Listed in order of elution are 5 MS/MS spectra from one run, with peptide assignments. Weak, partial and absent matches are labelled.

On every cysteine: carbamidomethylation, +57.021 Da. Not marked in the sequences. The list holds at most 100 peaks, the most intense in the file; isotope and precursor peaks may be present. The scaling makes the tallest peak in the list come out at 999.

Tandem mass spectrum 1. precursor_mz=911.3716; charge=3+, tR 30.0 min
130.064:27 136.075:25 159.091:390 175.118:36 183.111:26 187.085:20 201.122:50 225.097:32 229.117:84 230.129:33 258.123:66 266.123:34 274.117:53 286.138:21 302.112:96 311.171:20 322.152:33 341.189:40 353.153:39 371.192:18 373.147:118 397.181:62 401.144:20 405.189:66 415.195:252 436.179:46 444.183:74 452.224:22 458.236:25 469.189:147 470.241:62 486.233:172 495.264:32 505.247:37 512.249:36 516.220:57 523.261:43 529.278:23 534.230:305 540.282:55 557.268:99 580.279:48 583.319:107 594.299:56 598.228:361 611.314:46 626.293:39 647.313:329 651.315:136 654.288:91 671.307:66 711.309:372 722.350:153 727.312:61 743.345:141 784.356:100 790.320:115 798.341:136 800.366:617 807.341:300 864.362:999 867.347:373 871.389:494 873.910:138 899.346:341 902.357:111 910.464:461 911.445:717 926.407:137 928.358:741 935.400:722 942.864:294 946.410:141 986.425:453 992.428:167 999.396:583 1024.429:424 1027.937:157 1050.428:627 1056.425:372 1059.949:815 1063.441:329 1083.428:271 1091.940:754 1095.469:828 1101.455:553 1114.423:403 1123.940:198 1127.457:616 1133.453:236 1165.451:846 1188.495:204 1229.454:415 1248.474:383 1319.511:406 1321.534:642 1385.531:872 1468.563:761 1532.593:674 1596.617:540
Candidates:
* LDWAANLSHQM(+15.99)GYDDAGCIEMM(+31.99)R	tentative, 50%
* LDWAANLSHQM(+15.99)GYDDAGCIEM(+31.99)MR	tentative, 40%
Positional isomers that this scan does not fully resolve.
Neutral mass: 2731.093 Da
Interpreted peaks for the leading candidate: 136.08 imm Y | 159.09 imm W | 175.12 y1 | 201.12 a2 | 229.12 b2 | 397.18 b3-H2O | 415.20 b3 | 436.18 y6^2 | 458.24 a4 | 469.19 y3 | 486.23 b4 | 557.27 b5 | 598.23 y4 | 654.29 b6-NH3 | 671.31 b6 | 711.31 y5 | 867.35 b15^2 | 928.36 y7 | 999.40 y8 | 1091.94 y19-CH4SO^2 | 1114.42 y9 | 1123.94 y19^2 | 1229.45 y10

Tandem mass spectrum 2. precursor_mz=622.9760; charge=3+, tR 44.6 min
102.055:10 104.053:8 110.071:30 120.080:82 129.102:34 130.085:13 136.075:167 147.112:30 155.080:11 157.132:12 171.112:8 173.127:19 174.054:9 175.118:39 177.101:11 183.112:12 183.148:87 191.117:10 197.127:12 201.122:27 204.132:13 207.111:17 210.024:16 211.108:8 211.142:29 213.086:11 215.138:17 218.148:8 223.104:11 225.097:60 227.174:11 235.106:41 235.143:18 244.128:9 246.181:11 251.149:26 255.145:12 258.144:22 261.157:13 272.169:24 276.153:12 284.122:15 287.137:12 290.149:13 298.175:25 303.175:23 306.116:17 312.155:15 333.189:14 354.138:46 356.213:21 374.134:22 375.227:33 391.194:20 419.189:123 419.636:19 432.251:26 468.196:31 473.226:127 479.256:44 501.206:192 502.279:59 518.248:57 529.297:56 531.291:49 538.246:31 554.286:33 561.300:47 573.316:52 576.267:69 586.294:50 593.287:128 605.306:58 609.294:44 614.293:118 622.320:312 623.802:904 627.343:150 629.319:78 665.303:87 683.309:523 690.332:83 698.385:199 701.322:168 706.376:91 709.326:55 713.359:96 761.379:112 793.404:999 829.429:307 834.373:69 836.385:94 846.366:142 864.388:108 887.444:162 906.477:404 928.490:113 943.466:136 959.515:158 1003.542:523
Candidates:
* HSEFISYPISLW(+31.99)VEK	fairly confident, 90%
Calculated mass: 1865.9200 Da; Neutral mass: 1865.906 Da
Interpreted peaks: 102.06 imm E | 110.07 imm H | 120.08 imm F | 129.10 y1-H2O | 130.09 y1-NH3 | 136.08 imm Y | 147.11 y1 | 173.13 IS-CO internal | 183.11 IS-H2O internal | 183.15 PI-CO internal | 201.12 IS internal | 211.14 PI internal | 225.10 b2 | 258.14 y2-H2O | 261.16 FI internal | 276.15 y2 | 298.18 PIS internal | 354.14 b3 | 375.23 y3 | 419.19 SLW(+31.99) internal | 501.21 b4 | 502.28 y8^2 | 576.27 y4-NH3 | 586.29 a5 | 593.29 y4 | 614.29 b5 | 683.31 b6-H2O | 701.32 b6 | 706.38 y5 | 793.40 y6 | 836.39 a7 | 846.37 b7-H2O | 864.39 b7 | 906.48 y7 | 1003.54 y8

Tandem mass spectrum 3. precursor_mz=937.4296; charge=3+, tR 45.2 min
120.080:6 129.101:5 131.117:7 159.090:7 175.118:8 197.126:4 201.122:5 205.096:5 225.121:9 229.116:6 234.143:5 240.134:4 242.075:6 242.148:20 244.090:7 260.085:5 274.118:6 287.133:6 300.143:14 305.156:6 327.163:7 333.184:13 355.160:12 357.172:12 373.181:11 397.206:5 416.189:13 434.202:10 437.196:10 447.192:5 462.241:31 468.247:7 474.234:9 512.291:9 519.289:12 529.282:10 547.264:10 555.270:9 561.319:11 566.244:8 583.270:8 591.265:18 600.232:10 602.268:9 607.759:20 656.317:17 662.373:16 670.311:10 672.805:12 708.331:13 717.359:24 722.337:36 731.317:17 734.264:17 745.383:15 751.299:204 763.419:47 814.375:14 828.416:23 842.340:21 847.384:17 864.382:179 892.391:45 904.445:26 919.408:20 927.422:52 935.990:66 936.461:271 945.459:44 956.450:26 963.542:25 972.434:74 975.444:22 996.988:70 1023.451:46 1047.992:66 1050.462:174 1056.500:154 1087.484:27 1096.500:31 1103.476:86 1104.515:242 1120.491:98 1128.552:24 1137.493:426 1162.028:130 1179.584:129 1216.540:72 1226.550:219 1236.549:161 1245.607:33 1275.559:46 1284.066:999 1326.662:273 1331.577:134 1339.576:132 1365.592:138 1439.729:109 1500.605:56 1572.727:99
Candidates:
* IQDEDNTRPFQVEVSWICEETGR selected as M+2	confident, 99%
Calculated mass: 2807.2821 Da; Neutral mass: 2809.267 Da (M+2 peak)
Interpreted peaks: 120.08 imm F | 159.09 imm W | 175.12 y1 | 201.12 VE-CO internal | 225.12 b2-NH3 | 229.12 VE internal | 242.15 b2 | 244.09 QD internal | 274.12 IC internal | 287.13 y5-H2O^2 | 333.18 y3 | 357.17 b3 | 373.18 PFQ internal | 529.28 RPFQ internal | 591.27 y5 | 672.81 b11^2 | 722.34 b12^2 | 734.26 y6-NH3 | 751.30 y6 | 864.38 y7 | 972.43 b8 | 996.99 y16^2 | 1050.46 y8 | 1104.52 y18^2 | 1137.49 y9 | 1162.03 y19^2 | 1216.54 b10 | 1226.55 y20^2 | 1236.55 y10 | 1275.56 y21-NH3^2 | 1284.07 y21^2 | 1339.58 y22-NH3^2 | 1365.59 y11 | 1572.73 b13

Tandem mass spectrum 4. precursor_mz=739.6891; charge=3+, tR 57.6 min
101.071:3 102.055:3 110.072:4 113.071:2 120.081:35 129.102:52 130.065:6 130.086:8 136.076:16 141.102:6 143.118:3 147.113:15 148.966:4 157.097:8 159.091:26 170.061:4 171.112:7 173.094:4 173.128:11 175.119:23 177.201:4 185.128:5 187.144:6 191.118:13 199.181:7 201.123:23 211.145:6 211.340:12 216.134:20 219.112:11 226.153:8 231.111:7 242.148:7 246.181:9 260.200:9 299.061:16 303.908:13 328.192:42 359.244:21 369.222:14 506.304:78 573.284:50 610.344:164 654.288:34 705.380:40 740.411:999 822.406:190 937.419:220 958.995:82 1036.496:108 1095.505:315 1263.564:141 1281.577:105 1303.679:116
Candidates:
* AFGQGLDFVWGTDSNDFALR selected as M+1	fairly confident, 90%
Calculated mass: 2215.0334 Da; Neutral mass: 2216.045 Da (M+1 peak)
Interpreted peaks: 101.07 imm Q | 120.08 imm F | 143.12 GL-CO internal | 159.09 imm W | 171.11 GL internal | 175.12 y1 | 185.13 AL internal | 191.12 a2 | 219.11 b2 | 359.24 y3 | 506.30 y4 | 822.41 y7 | 937.42 y8 | 1095.51 y10 | 1263.56 y11-H2O | 1281.58 y11

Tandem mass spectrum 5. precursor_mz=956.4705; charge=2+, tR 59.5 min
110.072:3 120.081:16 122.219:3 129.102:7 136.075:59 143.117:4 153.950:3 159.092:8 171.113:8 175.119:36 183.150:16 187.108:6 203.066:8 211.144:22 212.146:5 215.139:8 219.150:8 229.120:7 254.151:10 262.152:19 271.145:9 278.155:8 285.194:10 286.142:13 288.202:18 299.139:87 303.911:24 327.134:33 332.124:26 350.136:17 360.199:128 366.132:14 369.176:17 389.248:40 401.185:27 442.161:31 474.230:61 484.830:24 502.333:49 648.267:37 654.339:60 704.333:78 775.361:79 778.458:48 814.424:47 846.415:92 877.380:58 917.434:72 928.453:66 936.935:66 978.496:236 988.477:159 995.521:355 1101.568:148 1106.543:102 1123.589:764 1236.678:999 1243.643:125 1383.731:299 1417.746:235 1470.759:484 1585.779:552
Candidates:
* YYDSFIQW(+31.99)QFLTLR	fairly confident, 85%
Calculated mass: 1910.9203 Da; Neutral mass: 1910.926 Da
Interpreted peaks: 120.08 imm F | 136.08 imm Y | 159.09 imm W | 175.12 y1 | 203.07 DS internal | 215.14 LT internal | 288.20 y2 | 299.14 a2 | 327.13 b2 | 332.12 DSF-H2O internal | 350.14 DSF internal | 366.13 YDS internal | 389.25 y3 | 442.16 b3 | 502.33 y4 | 978.50 y7-NH3 | 995.52 y7 | 1106.54 y8-NH3 | 1123.59 y8 | 1236.68 y9 | 1383.73 y10 | 1470.76 y11 | 1585.78 y12

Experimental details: Species of origin: Polytomella sp. SAG 198.80. Total cell proteins stacked in 12% SDS-PAGE, in-gel trypsin digestion; nanoLC-MS/MS on Ultimate 3000 RSLCnano with C18 column (80 min gradient) and Q Exactive HF; label-free MS1 quantification. Recorded for this sample: strain: SAG 198.80; material: cells; medium: HAP medium with acetate (1 gC/L); time: exponential growth phase. Cleaved with trypsin. Run on Q Exactive HF.